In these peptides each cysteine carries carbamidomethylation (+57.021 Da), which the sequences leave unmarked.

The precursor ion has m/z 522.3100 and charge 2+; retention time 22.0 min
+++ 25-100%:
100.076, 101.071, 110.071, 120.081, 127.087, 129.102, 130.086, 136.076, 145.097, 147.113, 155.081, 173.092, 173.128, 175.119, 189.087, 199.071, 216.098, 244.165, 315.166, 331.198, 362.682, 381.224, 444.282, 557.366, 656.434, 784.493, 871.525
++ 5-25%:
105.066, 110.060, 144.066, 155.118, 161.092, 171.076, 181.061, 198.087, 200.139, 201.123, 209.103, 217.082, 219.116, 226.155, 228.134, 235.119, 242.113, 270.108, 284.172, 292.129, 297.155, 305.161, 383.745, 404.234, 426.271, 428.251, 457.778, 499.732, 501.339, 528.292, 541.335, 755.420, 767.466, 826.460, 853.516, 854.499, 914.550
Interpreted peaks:
  147.113 y1
  244.165 y2
  331.198 y3
  444.282 y4
  557.366 y5
  656.434 y6
  784.493 y7
  871.525 y8
  173.092 b2
  129.102 y1-H2O
  130.086 y1-NH3
  226.155 y2-H2O
  426.271 y4-H2O
  767.466 y7-NH3
  383.745 y7-H2O(2+)
  853.516 y8-H2O
  854.499 y8-NH3
  155.081 b2-H2O
  242.113 b3-H2O
  145.097 a2
  161.092 int. TS-CO
  171.076 int. TS-H2O
  173.128 int. LS-CO
  189.087 int. TS
  198.087 int. SQ-H2O
  200.139 int. QV-CO
  201.123 int. LS
  216.098 int. SQ
  228.134 int. QV
  297.155 int. SQV-H2O
  315.166 int. SQV
  428.251 int. SQVL
  101.071 Q immonium
Leading candidate: ATSQVLLSPK (confidence 99%)
Mods: none
Molecular formula: C46H82N12O15
Error: +3.1 ppm
Share of listed intensity explained: 66%
Bonds covered: 8 of 9
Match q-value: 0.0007
Source protein: Immunoglobulin heavy constant mu (Ighm, P01872)
Residues: 67-76
Precursor neutral mass: 1042.605 Da
Order not shown by the fragments: A1-T2

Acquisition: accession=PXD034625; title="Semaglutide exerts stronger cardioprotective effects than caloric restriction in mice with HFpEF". Sample organism: Mus musculus. Cleavage enzyme: trypsin. Fragmented by HCD.